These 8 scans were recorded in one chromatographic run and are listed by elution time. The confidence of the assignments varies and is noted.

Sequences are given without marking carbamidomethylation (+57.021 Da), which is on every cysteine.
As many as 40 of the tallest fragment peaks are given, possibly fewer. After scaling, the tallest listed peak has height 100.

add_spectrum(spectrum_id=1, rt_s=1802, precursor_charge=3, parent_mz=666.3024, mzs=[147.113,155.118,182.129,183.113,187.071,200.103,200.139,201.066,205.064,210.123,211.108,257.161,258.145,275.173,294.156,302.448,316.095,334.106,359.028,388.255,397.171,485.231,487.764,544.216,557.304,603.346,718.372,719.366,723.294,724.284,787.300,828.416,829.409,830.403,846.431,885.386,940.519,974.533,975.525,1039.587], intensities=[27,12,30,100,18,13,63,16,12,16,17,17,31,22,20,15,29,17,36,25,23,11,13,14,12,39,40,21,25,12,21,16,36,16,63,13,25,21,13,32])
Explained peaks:
y1 147.113
EG internal 187.071
a2 200.139
GM(+15.99) internal 205.064
b2-H2O 210.123
b2-NH3 211.108
y2-H2O 257.161
y2-NH3 258.145
y2 275.173
EGM(+15.99)-H2O internal 316.095
EGM(+15.99) internal 334.106
y3 388.255
b4-NH3 397.171
y8 2+ 487.764
y5 603.346
y6 718.372
b7-H2O 787.300
y7-H2O 828.416
y7-NH3 829.409
y7 846.431
y14 2+ 885.386
y8 974.533
Candidates: {"QVEGM(+15.99)EDW(+31.99)KQDSQLQK": 0.85}

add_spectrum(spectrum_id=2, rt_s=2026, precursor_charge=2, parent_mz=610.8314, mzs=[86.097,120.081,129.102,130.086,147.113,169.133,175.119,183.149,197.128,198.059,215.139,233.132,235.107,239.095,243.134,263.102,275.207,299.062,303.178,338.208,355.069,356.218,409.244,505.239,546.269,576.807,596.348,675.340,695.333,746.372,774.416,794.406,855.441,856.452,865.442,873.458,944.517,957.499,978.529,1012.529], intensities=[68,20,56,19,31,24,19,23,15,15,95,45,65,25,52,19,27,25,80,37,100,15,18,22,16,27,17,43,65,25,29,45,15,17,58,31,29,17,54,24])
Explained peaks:
immonium L/I 86.097
y1-H2O 129.102
y1-NH3 130.086
y1 147.113
a2 215.139
b2 243.134
y2 275.207
b3-H2O 338.208
b3 356.218
b4-H2O 409.244
y6 695.333
y7 794.406
y8 865.442
y9 978.529
Candidates: {"EILAVSMSDKK": 0.99}

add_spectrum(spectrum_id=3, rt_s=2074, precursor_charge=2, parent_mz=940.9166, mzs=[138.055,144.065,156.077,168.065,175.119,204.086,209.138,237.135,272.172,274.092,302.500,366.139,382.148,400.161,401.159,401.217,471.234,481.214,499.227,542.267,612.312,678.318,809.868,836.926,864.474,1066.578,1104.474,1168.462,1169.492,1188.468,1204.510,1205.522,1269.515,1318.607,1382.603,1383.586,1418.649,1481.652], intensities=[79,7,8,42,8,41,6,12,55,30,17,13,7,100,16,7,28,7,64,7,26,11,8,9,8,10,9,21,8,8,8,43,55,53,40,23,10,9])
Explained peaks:
y1 175.119
HV-CO internal 209.138
HV internal 237.135
y2 272.172
b3-H2O 382.148
b3 400.161
y3 401.217
a4 471.234
b4-H2O 481.214
b4 499.227
b5 612.312
y5 678.318
y13 2+ 809.868
y9-CH4SO 1104.474
y9 1168.462
y10-CH4SO 1205.522
y10 1269.515
y11-CH4SO 1318.607
y11 1382.603
y12 1481.652
Candidates: {"FDHVITNM(+15.99)NN(+0.98)NYEPR": 0.55, "FDHVITNM(+15.99)N(+0.98)NNYEPR": 0.25, "FDHVITN(+0.98)M(+15.99)NNNYEPR": 0.15}
The doubt is over which residue is modified.

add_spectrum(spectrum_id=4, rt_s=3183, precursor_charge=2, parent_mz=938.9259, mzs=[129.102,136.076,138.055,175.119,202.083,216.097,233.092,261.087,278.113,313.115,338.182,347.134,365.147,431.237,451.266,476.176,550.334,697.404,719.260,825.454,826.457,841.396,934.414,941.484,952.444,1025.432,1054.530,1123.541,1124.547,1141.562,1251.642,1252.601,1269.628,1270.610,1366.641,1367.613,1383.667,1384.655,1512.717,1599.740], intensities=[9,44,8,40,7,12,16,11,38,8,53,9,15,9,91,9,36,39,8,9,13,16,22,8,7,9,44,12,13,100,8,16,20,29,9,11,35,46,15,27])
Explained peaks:
immonium Y 136.076
y1 175.119
NS internal 202.083
QS internal 216.097
b2-NH3 261.087
b2 278.113
y2 338.182
b3-H2O 347.134
b3 365.147
y3 451.266
b4-H2O 476.176
y4 550.334
y5 697.404
b6-NH3 719.260
y8 1054.530
y9-NH3 1124.547
y9 1141.562
y10-NH3 1252.601
y10 1269.628
y11-NH3 1366.641
y11 1383.667
y12 1512.717
y13 1599.740
Candidates: {"YNSQ(+0.98)NQSNNQ(+0.98)FVLYR": 0.60, "YNSQ(+0.98)NQSNN(+0.98)QFVLYR": 0.20, "YNSQ(+0.98)NQSN(+0.98)NQFVLYR": 0.05}
The doubt is over which residue is modified.

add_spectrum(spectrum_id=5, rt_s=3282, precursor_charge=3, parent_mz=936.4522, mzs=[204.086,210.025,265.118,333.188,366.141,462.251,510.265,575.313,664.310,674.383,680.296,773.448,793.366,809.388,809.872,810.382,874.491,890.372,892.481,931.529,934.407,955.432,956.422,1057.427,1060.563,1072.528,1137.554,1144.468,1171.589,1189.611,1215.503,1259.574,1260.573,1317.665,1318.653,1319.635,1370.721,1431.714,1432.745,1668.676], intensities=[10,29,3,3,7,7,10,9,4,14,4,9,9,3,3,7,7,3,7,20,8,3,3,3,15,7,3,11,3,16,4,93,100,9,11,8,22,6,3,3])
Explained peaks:
a2 265.118
y3 333.188
y5 575.313
y6 674.383
b11-NH3 2+ 680.296
y7 773.448
b13 2+ 809.872
b6 810.382
y8 874.491
y9 931.529
y10 1060.563
y11-H2O 1171.589
y11 1189.611
y12 1318.653
y13 1431.714
Candidates: {"EYEM(+15.99)KLHTEAQIQ(+0.98)EEGTVVELTGR": 0.55, "EYEM(+15.99)KLHTEAQ(+0.98)IQEEGTVVELTGR": 0.20, "EYEM(+15.99)KLHTEAQIQEEGTVVELTGR selected as M+1": 0.10}

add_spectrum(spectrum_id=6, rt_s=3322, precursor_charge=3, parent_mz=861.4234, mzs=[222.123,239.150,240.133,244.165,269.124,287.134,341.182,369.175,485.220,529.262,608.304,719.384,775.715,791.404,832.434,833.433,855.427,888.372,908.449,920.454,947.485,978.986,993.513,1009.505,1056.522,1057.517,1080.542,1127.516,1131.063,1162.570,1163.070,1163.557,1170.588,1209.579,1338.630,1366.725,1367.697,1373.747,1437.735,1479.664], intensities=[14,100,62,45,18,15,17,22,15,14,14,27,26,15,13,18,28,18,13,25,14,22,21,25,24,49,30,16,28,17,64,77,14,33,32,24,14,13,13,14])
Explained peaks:
b2-H2O 240.133
KPD internal 341.182
y9 2+ 529.262
b6-H2O 608.304
y13 2+ 719.384
y21 3+ 775.715
y7 791.404
p-H2O 3+ 855.427
y8 920.454
y17 2+ 978.986
y9-CH4SO 993.513
y9 1057.517
b10-H2O 1127.516
y21-CH4SO 2+ 1131.063
y21 2+ 1163.070
y10 1170.588
y12 1366.725
Candidates: {"Q(+0.98)KPDGVFQEDAPVIHQ(+0.98)EM(+15.99)IGGLR": 0.75, "QKPDGVFQEDAPVIHQ(+0.98)EM(+15.99)IGGLR selected as M+1": 0.10}
Deamidation and a 13C precursor both add about 1 Da.

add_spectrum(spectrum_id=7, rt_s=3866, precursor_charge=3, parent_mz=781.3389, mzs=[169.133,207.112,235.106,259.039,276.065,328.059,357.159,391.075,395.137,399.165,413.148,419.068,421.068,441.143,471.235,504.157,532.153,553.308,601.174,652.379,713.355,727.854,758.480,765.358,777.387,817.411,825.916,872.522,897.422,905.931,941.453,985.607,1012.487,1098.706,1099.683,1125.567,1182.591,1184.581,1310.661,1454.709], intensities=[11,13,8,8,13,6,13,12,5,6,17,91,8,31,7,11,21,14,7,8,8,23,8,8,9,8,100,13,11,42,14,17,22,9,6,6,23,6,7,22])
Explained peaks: no assignments
Candidates: no reliable match

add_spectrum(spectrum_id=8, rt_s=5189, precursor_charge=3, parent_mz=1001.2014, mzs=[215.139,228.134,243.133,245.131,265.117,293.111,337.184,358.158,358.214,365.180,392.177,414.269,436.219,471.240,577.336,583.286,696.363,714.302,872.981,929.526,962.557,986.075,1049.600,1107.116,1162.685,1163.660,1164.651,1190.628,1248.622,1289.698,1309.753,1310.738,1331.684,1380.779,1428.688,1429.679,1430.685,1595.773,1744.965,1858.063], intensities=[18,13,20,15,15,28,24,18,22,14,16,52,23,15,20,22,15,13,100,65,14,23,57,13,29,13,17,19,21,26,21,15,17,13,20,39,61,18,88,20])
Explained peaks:
IE-CO internal 215.139
IE internal 243.133
LPN(-17.03)G internal 365.180
y4 414.269
PN(-17.03)GLA internal 436.219
y5 577.336
PN(-17.03)GLAF internal 583.286
y17 2+ 872.981
y18 2+ 929.526
y9 962.557
y19 2+ 986.075
y10 1049.600
y21 2+ 1107.116
y11 1162.685
y22 2+ 1164.651
y12 1309.753
y13 1380.779
y17 1744.965
y18 1858.063
Candidates: {"GIETGSEDLEILPN(-17.03)GLAFISSGLKYPGIK": 0.35}

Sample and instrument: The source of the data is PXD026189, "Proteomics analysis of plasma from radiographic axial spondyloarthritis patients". The sample was prepared from Homo sapiens. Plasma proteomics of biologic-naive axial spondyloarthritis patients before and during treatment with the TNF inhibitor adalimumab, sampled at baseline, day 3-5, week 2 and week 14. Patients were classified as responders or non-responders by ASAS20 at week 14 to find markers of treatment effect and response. Recorded for this sample: material: depleted plasma; treatment: adalimumab; clinical group: axial spondyloarthritis, non-responder. The enzyme used for digestion was trypsin. MS/MS acquired on Q Exactive HF.